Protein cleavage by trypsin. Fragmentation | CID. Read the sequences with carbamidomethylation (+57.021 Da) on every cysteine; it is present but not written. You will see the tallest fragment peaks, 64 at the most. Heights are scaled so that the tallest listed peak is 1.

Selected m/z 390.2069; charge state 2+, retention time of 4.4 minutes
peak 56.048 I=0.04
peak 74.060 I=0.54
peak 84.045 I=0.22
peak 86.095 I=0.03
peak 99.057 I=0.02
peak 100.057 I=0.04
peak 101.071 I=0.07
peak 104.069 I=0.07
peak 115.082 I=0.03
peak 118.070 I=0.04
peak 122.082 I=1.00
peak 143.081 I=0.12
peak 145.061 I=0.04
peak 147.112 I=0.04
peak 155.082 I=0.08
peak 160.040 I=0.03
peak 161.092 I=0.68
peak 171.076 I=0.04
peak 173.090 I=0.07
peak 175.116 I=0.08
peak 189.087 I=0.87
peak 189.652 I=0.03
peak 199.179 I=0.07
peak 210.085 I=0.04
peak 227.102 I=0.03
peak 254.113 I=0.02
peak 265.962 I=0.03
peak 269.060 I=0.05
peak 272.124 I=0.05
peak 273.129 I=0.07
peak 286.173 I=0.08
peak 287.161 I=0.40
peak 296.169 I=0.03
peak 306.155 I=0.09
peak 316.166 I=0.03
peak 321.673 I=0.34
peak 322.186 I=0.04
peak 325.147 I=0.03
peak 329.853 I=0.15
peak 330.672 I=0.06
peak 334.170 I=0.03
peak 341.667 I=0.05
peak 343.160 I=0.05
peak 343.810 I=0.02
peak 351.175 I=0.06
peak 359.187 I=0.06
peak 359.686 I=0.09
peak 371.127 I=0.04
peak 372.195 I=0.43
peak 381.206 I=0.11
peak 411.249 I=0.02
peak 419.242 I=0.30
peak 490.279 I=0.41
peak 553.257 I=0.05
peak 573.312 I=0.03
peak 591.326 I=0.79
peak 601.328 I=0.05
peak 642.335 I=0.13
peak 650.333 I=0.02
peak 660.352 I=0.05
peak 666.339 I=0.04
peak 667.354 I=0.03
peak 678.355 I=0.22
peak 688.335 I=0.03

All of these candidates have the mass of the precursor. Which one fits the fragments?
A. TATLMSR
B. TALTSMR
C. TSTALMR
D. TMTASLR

Final answer: C, TSTALMR. The matched b and y ions number 3 for A, 5 for B, 8 for C and 2 for D.

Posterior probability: 99%
Fragment matches: 175.116 y1 | 306.155 y2 | 419.242 y3 | 490.279 y4 | 591.326 y5 | 296.169 y5 2+ | 678.355 y6 | 189.087 b2 | 573.312 y5-H2O | 287.161 y5-H2O 2+ | 660.352 y6-H2O | 330.672 y6-H2O 2+ | 171.076 b2-H2O | 272.124 b3-H2O | 343.160 b4-H2O | 74.060 a1 | 161.092 a2 | 381.206 parent-H2O 2+ | 155.082 internal-TA-H2O | 173.090 internal-TA | 286.173 internal-TAL | 316.166 internal-ALM | 86.095 Imm-L/I